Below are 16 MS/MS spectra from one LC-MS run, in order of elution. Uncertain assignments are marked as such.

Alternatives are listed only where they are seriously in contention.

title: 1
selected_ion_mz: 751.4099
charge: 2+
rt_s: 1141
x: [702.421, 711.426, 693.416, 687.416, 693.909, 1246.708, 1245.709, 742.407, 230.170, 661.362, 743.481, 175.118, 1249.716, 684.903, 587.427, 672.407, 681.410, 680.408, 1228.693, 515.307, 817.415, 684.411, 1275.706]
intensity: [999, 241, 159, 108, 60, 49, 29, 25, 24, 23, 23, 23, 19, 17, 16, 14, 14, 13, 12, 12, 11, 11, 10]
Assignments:
175.118,y1
230.170,cleaved tag
515.307,b6-H3PO4 2+
587.427,b1
661.362,y6
702.421,precursor-H3PO4 2+
742.407,precursor-H2O 2+
743.481,b3-H3PO4
817.415,y8-H3PO4
Sequence: (tmt)-K(tmt)SS(ph)TGQISR - 55%; alternatively (tmt)-K(tmt)S(ph)STGQISR - 45%
The site of the modification is ambiguous.
Organism: Mus musculus; Neutral mass: 1500.805 Da

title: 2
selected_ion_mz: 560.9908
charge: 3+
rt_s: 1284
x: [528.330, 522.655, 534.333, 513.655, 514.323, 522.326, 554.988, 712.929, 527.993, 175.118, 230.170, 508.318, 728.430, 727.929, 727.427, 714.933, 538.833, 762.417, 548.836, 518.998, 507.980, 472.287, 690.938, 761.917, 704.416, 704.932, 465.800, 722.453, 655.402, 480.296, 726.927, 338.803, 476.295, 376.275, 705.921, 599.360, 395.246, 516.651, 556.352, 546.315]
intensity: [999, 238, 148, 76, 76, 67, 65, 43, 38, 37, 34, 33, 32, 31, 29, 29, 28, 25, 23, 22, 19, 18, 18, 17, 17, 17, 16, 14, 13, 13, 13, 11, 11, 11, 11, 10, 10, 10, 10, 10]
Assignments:
175.118,y1
230.170,cleaved tag
465.800,y6 2+
472.287,y4
528.330,precursor-H3PO4 3+
548.836,y8-H3PO4 2+
554.988,precursor-H2O 3+
556.352,b6-H3PO4 2+
599.360,y9-H3PO4 2+
655.402,b8-H3PO4 2+
704.932,b9-H3PO4 2+
Sequence: (tmt)-RTPS(ph)TK(tmt)PTVR - 60%; alternatively (tmt)-RT(ph)PSTK(tmt)PTVR - 30%
The site of the modification is ambiguous.
Organism: Mus musculus; Neutral mass: 1679.951 Da

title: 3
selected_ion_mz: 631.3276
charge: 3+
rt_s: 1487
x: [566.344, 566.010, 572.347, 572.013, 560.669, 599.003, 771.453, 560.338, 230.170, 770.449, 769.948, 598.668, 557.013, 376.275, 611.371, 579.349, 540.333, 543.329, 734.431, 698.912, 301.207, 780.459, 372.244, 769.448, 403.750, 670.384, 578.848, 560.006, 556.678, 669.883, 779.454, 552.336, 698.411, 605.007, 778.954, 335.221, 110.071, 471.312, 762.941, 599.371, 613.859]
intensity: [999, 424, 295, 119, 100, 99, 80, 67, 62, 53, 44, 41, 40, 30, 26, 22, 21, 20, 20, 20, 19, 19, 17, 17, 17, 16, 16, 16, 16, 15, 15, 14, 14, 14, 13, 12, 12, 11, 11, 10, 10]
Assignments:
110.071,immonium H
230.170,cleaved tag
301.207,b1
335.221,y3 2+
372.244,b2
376.275,y1
403.750,y4 2+
471.312,b3
540.333,b4-H3PO4
543.329,y7-H3PO4 2+
578.848,y8-H3PO4 2+
579.349,y8-H3PO4 2+ 13C
598.668,precursor-H3PO4 3+
611.371,b5-H3PO4
Sequence: (tmt)-AAVS(ph)APLS(ph)HHRK(tmt) - 90%
Explained intensity: 11%; Organism: Mus musculus; Neutral mass: 1890.961 Da

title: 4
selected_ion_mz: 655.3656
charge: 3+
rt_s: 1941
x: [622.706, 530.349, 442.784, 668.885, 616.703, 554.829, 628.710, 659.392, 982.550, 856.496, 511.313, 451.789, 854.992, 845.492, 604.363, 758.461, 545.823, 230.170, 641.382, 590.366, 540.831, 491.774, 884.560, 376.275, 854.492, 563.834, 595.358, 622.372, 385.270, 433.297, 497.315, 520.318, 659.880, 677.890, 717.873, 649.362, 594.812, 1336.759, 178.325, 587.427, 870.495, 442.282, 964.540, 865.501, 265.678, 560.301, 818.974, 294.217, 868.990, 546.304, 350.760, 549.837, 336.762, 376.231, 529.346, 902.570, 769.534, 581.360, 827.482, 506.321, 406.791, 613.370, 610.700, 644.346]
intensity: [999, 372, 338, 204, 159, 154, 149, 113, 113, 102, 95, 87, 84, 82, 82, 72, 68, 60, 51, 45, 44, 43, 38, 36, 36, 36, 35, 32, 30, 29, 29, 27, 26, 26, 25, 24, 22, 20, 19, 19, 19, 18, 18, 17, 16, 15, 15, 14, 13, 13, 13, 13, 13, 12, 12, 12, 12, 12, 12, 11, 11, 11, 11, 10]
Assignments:
230.170,cleaved tag
265.678,y3 2+
294.217,b1 2+
350.760,b2 2+
376.275,y1
385.270,b3-H3PO4 2+
433.297,y2
442.784,b4-H3PO4 2+
491.774,b4 2+
511.313,b5-H3PO4 2+
530.349,y3
554.829,b6-H3PO4 2+
560.301,b5 2+
587.427,b1
594.812,b6-H2O 2+
604.363,b7-H3PO4 2+
622.706,precursor-H3PO4 3+
641.382,y4-H2O
644.346,b7-H2O 2+
649.362,precursor-H2O 3+
659.392,y4
668.885,b8-H3PO4 2+
717.873,b8 2+
758.461,y5
769.534,b3-H3PO4
827.482,y6-H2O
845.492,y6
884.560,b4-H3PO4
982.550,precursor 2+
1336.759,b8-H3PO4
Sequence: (tmt)-K(tmt)LS(ph)DHSVEPGK(tmt) - 99%
Explained intensity: 72%; Organism: Mus musculus; Neutral mass: 1963.075 Da

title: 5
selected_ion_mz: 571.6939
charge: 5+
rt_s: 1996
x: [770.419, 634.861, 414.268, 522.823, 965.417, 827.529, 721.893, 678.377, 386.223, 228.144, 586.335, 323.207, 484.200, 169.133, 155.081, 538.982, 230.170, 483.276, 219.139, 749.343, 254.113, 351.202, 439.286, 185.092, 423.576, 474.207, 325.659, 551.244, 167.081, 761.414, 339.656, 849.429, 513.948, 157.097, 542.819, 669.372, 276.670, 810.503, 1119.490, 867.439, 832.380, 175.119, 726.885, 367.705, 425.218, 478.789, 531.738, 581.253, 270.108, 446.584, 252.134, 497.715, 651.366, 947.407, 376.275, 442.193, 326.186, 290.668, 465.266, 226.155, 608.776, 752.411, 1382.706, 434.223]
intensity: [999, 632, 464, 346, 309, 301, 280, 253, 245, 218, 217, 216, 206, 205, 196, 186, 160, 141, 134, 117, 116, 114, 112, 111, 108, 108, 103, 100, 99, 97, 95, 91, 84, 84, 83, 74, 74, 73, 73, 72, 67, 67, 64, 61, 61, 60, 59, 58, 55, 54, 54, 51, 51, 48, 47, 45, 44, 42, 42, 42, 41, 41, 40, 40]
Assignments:
155.081,PG internal
157.097,PS-CO internal
167.081,PS-H2O internal
175.119,y1
185.092,PS internal
230.170,cleaved tag
252.134,PGP internal
270.108,DPG internal
351.202,PGPV internal
386.223,b2-H3PO4
414.268,y5 2+
423.576,y9 3+
442.193,PSQE internal
478.789,y6 2+
483.276,b3-H3PO4
484.200,b2
513.948,y12 3+
542.819,y7 2+
581.253,b3
586.335,y8 2+
634.861,y9 2+
651.366,b5-H3PO4
669.372,y10-H2O 2+
678.377,y10 2+
721.893,y11 2+
749.343,b5
752.411,b6-H3PO4
761.414,y12-H2O 2+
770.419,y12 2+
810.503,y5-NH3
827.529,y5
832.380,b6-H2O
867.439,b7-H3PO4
947.407,b7-H2O
965.417,b7
1119.490,b9
Sequence: (tmt)-SS(ph)PPATDPGPVPSSPSQEPPTK(tmt)R - 60%; alternatively (tmt)-S(ph)SPPATDPGPVPSSPSQEPPTK(tmt)R - 40%
The site of the modification is ambiguous.
Organism: Mus musculus; Neutral mass: 2853.433 Da

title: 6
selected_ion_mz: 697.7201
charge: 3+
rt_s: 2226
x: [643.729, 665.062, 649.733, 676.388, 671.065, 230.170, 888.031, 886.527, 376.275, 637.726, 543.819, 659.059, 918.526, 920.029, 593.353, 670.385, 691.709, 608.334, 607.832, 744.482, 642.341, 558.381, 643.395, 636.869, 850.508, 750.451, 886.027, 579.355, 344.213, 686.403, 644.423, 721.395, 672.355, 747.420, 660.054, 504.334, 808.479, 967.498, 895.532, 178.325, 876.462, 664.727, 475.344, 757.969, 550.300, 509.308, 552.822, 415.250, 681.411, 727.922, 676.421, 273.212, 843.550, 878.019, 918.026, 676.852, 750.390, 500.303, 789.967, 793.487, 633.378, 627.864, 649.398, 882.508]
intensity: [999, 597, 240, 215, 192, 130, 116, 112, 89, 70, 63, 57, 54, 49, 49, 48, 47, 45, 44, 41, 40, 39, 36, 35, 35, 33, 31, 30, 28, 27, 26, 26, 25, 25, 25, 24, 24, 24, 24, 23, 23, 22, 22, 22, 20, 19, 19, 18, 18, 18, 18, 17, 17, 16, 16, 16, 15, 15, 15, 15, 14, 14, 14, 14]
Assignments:
230.170,cleaved tag
344.213,b1
376.275,y1
415.250,b2
475.344,y2
500.303,b6-H3PO4 2+
543.819,b7-H3PO4 2+
558.381,y3-CH4SO
593.353,b8-H3PO4 2+
636.869,b9-H3PO4 2+
642.341,b8 2+
644.423,y8-CH4SO 2+
665.062,precursor-H3PO4 3+
676.388,precursor-CH4SO 3+
676.421,y8 2+
676.852,b9-H2O 2+
686.403,b10-H3PO4 2+
744.482,y5-CH4SO
789.967,y11-H3PO4 2+
808.479,y5
843.550,y6-CH4SO
Sequence: (tmt)-NAS(ph)GTK(tmt)SVSVM(ox)VK(tmt) - 50%; alternatively (tmt)-NASGT(ph)K(tmt)SVSVM(ox)VK(tmt) - 35%; alternatively (tmt)-NASGTK(tmt)S(ph)VSVM(ox)VK(tmt) - 10%
The site of the modification is ambiguous.
Organism: Mus musculus; Neutral mass: 2090.138 Da

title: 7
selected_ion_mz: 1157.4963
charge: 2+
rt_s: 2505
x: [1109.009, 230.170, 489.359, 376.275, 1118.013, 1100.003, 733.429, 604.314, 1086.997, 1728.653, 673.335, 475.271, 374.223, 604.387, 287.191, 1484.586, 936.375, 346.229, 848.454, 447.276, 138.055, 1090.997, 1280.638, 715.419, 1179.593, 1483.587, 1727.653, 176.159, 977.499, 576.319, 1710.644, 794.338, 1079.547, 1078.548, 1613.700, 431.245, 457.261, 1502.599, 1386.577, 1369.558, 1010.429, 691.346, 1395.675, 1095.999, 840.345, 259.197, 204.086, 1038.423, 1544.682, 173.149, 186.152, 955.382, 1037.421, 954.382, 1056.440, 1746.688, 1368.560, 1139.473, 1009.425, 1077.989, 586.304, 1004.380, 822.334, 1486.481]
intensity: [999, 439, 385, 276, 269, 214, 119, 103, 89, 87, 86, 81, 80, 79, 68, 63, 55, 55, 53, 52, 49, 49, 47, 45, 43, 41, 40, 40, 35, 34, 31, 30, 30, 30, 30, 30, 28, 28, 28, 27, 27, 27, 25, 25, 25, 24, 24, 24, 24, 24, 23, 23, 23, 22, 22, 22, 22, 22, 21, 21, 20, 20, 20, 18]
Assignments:
230.170,cleaved tag
259.197,a1
287.191,b1
346.229,a2
374.223,b2
376.275,y1
447.276,a3
457.261,b3-H2O
475.271,b3
489.359,y2
576.319,a4
586.304,b4-H2O
604.314,b4
604.387,y3
673.335,b5-H2O
691.346,b5
715.419,y4-H2O
733.429,y4
822.334,b6-H2O
840.345,b6
848.454,y5
936.375,b7-H2O
954.382,b7
955.382,b7 13C
977.499,y6
1037.421,b8-H3PO4
1038.423,b8-H3PO4 13C
1078.548,y7
1079.547,y7 13C
1179.593,y8
1368.560,b11-H3PO4
1369.558,b11-H3PO4 13C
1483.587,b12-H3PO4
1484.586,b12-H3PO4 13C
1727.653,b14-H3PO4
Sequence: (tmt)-GSTESC(mmts)NT(ph)TTEDEDLK(tmt) - 75%; alternatively (tmt)-GSTES(ph)C(mmts)NTTTEDEDLK(tmt) - 20%
The site of the modification is ambiguous.
Organism: Mus musculus; Neutral mass: 2312.978 Da

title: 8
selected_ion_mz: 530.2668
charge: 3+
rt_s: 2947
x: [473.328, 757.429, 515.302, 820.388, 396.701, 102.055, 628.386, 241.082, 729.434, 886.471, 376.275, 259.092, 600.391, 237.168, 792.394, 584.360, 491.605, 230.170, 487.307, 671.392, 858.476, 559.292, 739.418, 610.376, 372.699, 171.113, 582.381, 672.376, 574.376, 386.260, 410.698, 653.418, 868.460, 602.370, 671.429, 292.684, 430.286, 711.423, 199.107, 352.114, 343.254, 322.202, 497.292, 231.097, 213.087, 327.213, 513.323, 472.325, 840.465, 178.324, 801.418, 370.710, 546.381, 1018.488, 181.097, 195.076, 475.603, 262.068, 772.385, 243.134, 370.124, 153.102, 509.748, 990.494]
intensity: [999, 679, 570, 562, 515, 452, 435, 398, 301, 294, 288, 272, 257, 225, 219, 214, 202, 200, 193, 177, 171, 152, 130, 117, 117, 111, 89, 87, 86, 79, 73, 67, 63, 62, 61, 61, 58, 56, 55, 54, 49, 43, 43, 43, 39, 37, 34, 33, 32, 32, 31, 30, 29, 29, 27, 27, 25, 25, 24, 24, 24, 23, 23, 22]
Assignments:
230.170,cleaved tag
237.168,y2 2+
327.213,y4-H2O 2+
343.254,b1
376.275,y1
430.286,b2
473.328,y2
513.323,b3-H2O
574.376,y3
584.360,b4-H2O
602.370,b4
653.418,y4-H2O
671.392,b5-H3PO4
671.429,y4
820.388,b6-H3PO4
1018.488,b8-H3PO4
Sequence: (tmt)-LSTAS(ph)C(mmts)PTPK(tmt) - 70%; alternatively (tmt)-LST(ph)ASC(mmts)PTPK(tmt) - 25%
The site of the modification is ambiguous.
Organism: Mus musculus; Neutral mass: 1587.779 Da

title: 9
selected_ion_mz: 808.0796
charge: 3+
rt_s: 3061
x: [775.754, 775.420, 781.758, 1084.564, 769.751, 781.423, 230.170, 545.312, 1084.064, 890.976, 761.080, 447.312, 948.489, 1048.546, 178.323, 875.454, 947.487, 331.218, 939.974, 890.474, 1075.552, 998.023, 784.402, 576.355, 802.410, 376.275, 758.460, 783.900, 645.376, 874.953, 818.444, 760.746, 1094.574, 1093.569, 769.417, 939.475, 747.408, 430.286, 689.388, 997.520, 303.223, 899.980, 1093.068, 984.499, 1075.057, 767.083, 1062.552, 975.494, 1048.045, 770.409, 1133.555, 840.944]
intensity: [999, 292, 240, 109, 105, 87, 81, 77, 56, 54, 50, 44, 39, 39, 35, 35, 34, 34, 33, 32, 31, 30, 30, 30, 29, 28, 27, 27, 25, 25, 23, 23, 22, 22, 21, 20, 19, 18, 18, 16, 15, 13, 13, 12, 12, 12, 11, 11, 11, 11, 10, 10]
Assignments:
230.170,cleaved tag
303.223,a1
331.218,b1
376.275,y1
430.286,b2
447.312,y2
545.312,b3
576.355,y3
645.376,y4-H3PO4
689.388,y10-H3PO4 2+
747.408,b5
758.460,y5-H3PO4
775.420,precursor-H3PO4 3+
783.900,b12 2+
784.402,b12 2+ 13C
802.410,precursor-NH3 3+
818.444,b6
874.953,b14-H3PO4 2+
875.454,b14-H3PO4 2+ 13C
890.474,y14-H3PO4 2+
890.976,y14-H3PO4 2+ 13C
947.487,b7
948.489,b7 13C
997.520,y16-H3PO4 2+
998.023,y16-H3PO4 2+ 13C
1075.552,b8
Sequence: (tmt)-TVDTTAEQTSFRIS(ph)EAK(tmt) - 95%
Explained intensity: 36%; Organism: Mus musculus; Neutral mass: 2421.217 Da

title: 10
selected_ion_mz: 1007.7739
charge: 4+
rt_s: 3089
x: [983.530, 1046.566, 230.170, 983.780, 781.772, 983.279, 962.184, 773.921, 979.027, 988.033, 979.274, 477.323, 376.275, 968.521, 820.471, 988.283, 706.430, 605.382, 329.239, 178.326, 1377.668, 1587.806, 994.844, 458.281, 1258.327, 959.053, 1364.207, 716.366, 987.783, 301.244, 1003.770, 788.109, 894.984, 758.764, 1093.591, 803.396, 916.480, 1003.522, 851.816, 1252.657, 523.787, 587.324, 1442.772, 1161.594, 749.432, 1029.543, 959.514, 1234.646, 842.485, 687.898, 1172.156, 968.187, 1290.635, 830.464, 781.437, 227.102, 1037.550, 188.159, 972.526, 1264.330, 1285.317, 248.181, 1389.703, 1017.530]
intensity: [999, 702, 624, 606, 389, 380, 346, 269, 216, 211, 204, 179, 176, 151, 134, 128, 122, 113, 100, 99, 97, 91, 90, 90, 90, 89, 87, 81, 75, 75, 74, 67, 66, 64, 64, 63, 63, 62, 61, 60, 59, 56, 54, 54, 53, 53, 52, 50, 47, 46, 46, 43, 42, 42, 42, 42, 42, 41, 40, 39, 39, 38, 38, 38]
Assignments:
227.102,PE internal
230.170,cleaved tag
301.244,a1
329.239,b1
376.275,y1
458.281,b2
477.323,y2
523.787,y7 2+
587.324,b3
605.382,y3
687.898,b8 2+
706.430,y4
716.366,b4
758.764,b14 3+
773.921,b10 2+
803.396,b5
820.471,y5
830.464,b11 2+
894.984,b12 2+
916.480,b6
983.279,precursor-H3PO4 4+
983.530,precursor-H3PO4 4+ 13C
983.780,precursor-H3PO4 4+ 13C2
994.844,b20 3+
1003.522,precursor-NH3 4+
1003.770,precursor-NH3 4+ 13C
1017.530,b7
1029.543,y7-NH3
1046.566,y7
1161.594,y8
1172.156,b15-H3PO4 2+
1290.635,y9
1377.668,y10
1442.772,b20-H3PO4 2+
1587.806,y12
Sequence: (tmt)-VEEESITK(tmt)GDLEQK(tmt)S(ph)PISEDPENTQTK(tmt) - 99%
Explained intensity: 67%; Organism: Mus musculus; Neutral mass: 4027.066 Da

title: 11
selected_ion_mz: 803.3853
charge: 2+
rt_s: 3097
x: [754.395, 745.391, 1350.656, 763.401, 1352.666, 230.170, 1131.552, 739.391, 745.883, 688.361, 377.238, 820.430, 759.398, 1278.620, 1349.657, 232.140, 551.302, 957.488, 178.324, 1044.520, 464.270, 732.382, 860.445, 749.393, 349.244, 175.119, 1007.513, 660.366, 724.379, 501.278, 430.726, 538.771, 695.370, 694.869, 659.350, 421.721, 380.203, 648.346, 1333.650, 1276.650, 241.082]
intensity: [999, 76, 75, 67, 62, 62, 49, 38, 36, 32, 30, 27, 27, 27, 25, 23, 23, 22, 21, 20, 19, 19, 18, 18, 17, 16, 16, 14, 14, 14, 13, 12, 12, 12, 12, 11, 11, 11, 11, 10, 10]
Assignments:
175.119,y1
230.170,cleaved tag
232.140,y2
349.244,a1
377.238,b1
421.721,b6-H2O 2+
430.726,b6 2+
464.270,b2
501.278,y5-H3PO4
538.771,b8-H3PO4 2+
551.302,b3
648.346,y6-H3PO4
660.366,a4
688.361,b4
749.393,y7-H3PO4
754.395,precursor-H3PO4 2+
759.398,b5
820.430,y8-H3PO4
860.445,b6
957.488,y9-H3PO4
1007.513,b7
1044.520,y10-H3PO4
1131.552,y11-H3PO4
1276.650,b10-H3PO4
Sequence: (tmt)-FSSHATFS(ph)LSGR - 90%; alternatively (tmt)-FSSHATFSLS(ph)GR - 10%
The site of the modification is ambiguous.
Explained intensity: 74%; Organism: Mus musculus; Neutral mass: 1604.756 Da

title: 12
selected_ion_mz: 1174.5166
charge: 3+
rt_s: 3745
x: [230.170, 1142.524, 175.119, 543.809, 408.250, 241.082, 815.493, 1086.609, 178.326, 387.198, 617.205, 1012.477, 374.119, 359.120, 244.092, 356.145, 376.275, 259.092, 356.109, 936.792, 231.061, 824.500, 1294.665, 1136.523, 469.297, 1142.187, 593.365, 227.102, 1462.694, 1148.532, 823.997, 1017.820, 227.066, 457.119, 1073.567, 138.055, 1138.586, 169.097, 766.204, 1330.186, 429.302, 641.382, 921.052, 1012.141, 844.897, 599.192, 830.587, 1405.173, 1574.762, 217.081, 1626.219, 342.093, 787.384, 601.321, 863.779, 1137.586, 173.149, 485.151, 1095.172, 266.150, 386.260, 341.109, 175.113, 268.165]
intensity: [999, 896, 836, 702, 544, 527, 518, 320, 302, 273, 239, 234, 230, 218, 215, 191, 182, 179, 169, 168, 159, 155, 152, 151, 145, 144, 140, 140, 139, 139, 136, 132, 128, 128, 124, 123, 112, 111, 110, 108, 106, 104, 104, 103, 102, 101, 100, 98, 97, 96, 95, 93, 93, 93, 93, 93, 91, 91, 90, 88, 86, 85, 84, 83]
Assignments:
175.119,y1
217.081,SE internal
230.170,cleaved tag
231.061,DD internal
241.082,b2-H2O
244.092,DQ internal
259.092,b2
356.109,b3-H2O
359.120,DDQ internal
374.119,b3
387.198,y3
408.250,y5 2+
429.302,AK(tmt) internal
485.151,b4-NH3
543.809,y8 2+
599.192,b5-H2O
601.321,y9 2+
617.205,b5
641.382,DAK(tmt)P internal
766.204,b6
787.384,y13-H3PO4 2+
815.493,y5
844.897,y14-H3PO4 2+
1086.609,y8
1137.586,y17-H3PO4 2+
Sequence: (ac)-TDDQDC(mmts)AAELEK(tmt)VDS(ph)SSEDGVDAK(tmt)PDR - 40%; alternatively (ac)-TDDQDC(mmts)AAELEK(tmt)VDSS(ph)SEDGVDAK(tmt)PDR - 25%; alternatively (ac)-TDDQDC(mmts)AAELEK(tmt)VDSSS(ph)EDGVDAK(tmt)PDR - 20%
The site of the modification is ambiguous.
Organism: Mus musculus; Neutral mass: 3520.528 Da

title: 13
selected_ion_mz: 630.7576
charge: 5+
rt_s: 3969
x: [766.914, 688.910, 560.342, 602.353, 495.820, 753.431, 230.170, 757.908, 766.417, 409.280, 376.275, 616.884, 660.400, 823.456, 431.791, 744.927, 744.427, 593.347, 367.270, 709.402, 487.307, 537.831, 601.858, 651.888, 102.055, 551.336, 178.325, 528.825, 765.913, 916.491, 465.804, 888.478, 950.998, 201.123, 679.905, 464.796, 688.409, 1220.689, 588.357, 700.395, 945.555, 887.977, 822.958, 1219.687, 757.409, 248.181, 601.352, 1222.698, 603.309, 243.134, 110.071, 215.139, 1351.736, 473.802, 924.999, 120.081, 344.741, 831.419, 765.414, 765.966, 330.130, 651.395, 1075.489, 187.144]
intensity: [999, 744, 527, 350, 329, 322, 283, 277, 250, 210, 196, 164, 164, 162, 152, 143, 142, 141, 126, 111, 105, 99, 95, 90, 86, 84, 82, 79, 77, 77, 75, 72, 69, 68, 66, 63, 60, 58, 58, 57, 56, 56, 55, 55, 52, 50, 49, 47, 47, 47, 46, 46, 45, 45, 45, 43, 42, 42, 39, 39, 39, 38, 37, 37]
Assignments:
102.055,immonium E
230.170,cleaved tag
330.130,VDD internal
367.270,y2 2+
376.275,y1
431.791,y3 2+
487.307,y4-NH3 2+
495.820,y4 2+
551.336,y5-H2O 2+
560.342,y5 2+
616.884,y6 2+
651.395,y7-H2O 2+
651.888,y7-NH3 2+
660.400,y7 2+
950.998,b13-NH3 2+
Sequence: (tmt)-SK(tmt)LEQQVDDLESSLEQEK(tmt)K(tmt) - 90%
Explained intensity: 29%; Organism: Mus musculus; Neutral mass: 3148.752 Da

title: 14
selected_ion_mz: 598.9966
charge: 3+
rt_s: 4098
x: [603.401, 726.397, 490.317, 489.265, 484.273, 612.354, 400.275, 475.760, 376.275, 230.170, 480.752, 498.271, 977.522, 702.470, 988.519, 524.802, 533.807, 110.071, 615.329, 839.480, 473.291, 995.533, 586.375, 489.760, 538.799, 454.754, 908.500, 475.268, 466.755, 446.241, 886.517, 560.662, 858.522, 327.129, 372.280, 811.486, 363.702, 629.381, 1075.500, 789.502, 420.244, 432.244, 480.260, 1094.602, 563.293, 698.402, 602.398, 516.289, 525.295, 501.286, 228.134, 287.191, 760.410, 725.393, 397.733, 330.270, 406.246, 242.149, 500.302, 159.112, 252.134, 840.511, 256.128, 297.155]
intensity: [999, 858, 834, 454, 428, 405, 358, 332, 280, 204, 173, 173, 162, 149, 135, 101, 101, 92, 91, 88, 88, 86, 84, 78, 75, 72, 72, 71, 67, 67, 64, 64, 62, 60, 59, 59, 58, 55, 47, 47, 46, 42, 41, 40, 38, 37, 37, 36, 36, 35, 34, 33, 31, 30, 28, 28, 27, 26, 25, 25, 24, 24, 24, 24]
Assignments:
228.134,NI internal
230.170,cleaved tag
287.191,b1
327.129,PDN internal
372.280,a2
376.275,y1
400.275,b2
473.291,y2-NH3
490.317,y2
586.375,y3-NH3
603.401,y3
612.354,b4
698.402,a5
702.470,y4
726.397,b5
789.502,y5
811.486,a6
839.480,b6
858.522,y6-H3PO4
908.500,b7-H3PO4
995.533,b8-H3PO4
1075.500,b8-H2O
1094.602,b9-H3PO4
Sequence: (tmt)-GLPDNIS(ph)SVLNK(tmt) - 99%
Explained intensity: 58%; Organism: Mus musculus; Neutral mass: 1793.968 Da

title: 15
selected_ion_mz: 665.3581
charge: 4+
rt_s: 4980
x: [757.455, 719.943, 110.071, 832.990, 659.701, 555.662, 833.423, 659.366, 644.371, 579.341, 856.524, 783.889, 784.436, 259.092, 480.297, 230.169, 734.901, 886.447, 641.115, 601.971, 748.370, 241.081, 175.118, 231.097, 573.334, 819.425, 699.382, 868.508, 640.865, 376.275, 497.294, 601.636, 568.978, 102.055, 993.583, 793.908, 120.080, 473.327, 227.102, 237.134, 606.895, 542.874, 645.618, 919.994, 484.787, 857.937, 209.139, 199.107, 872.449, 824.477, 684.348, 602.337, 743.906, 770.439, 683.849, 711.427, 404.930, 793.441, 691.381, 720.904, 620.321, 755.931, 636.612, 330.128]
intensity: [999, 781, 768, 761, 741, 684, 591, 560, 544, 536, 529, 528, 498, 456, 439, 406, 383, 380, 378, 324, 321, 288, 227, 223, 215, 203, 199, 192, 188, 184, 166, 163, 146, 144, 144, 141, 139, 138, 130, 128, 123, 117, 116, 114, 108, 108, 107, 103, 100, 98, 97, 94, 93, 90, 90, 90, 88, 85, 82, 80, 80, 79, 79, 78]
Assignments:
102.055,immonium E
110.071,immonium H
175.118,y1
230.169,cleaved tag
484.787,b7-H3PO4 2+
497.294,y9 2+
573.334,y5
601.636,b14 3+
601.971,b14 3+ 13C
640.865,precursor-H3PO4 4+
641.115,precursor-H3PO4 4+ 13C
644.371,y6
683.849,b10 2+
684.348,b10 2+ 13C
699.382,b11-H3PO4 2+
734.901,b12-H3PO4 2+
748.370,b11 2+
757.455,y7
783.889,b12 2+
784.436,b13-H3PO4 2+
833.423,b13 2+
856.524,y8
993.583,y9
Sequence: (tmt)-LALERSS(ph)TAQEAVHVIAGLLDR - 40%; alternatively (tmt)-LALERS(ph)STAQEAVHVIAGLLDR - 40%; alternatively (tmt)-LALERSST(ph)AQEAVHVIAGLLDR - 10%
The site of the modification is ambiguous.
Organism: Mus musculus; Neutral mass: 2657.403 Da

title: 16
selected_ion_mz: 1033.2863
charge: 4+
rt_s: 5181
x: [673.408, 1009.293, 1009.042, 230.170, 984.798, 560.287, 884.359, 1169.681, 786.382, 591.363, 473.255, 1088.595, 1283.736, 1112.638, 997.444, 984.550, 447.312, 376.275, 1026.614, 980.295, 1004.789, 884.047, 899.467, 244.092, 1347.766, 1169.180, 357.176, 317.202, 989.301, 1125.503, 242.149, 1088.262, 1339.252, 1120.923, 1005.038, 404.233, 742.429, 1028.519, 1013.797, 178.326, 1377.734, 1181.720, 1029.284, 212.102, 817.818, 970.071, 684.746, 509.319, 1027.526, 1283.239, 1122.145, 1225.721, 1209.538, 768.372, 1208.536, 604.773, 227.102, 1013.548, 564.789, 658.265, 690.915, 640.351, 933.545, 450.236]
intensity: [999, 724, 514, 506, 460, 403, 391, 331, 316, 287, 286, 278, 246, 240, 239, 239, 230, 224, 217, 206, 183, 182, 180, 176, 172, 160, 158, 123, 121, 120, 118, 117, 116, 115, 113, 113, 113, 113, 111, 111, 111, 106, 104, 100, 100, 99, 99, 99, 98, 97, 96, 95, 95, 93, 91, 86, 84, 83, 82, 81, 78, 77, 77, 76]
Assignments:
227.102,PE internal
230.170,cleaved tag
242.149,LQ internal
244.092,QD internal
317.202,b1
357.176,LQD internal
376.275,y1
404.233,b2
447.312,y2
473.255,b3-H2O
560.287,b4-H3PO4
591.363,y9-H3PO4 2+
640.351,y9 2+
658.265,b4
673.408,y4
742.429,y5-H3PO4
786.382,b6-H3PO4
884.047,y12-H3PO4 2+
884.359,b6
899.467,b7-H3PO4
970.071,y14-H3PO4 2+
997.444,b7
1026.614,y15-H3PO4 2+
1027.526,b8-H3PO4
1112.638,y17-H3PO4 2+
1125.503,b8
1169.180,y18-H3PO4 2+
1169.681,y18-H3PO4 2+ 13C
1181.720,y9-H3PO4
1208.536,b9-H2O
1209.538,b9-H2O 13C
1225.721,y19-H3PO4 2+
1283.239,y20-H3PO4 2+
1283.736,y20-H3PO4 2+ 13C
Sequence: (tmt)-SSSS(ph)PELQTLQDILGDLGDK(tmt)IDIGRLS(ph)PEAK(tmt) - 55%; alternatively (tmt)-SSS(ph)SPELQTLQDILGDLGDK(tmt)IDIGRLS(ph)PEAK(tmt) - 45%
The site of the modification is ambiguous.
Organism: Mus musculus; Neutral mass: 4129.116 Da

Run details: Taxon: Mus musculus. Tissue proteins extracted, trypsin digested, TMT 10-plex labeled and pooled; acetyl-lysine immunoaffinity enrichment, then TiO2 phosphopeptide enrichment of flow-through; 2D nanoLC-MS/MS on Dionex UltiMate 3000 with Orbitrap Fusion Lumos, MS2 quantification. Recorded for this sample: strain: C57BL/6J; material: quadriceps muscle; extract: TiO2 phosphopeptide enrichment (acetyl-lysine flow-through); sex: female; mixed groups: young, aged, aged + Corylin, pooled reference. The proteins had been digested by trypsin. Acquisition was done on Orbitrap Fusion Lumos.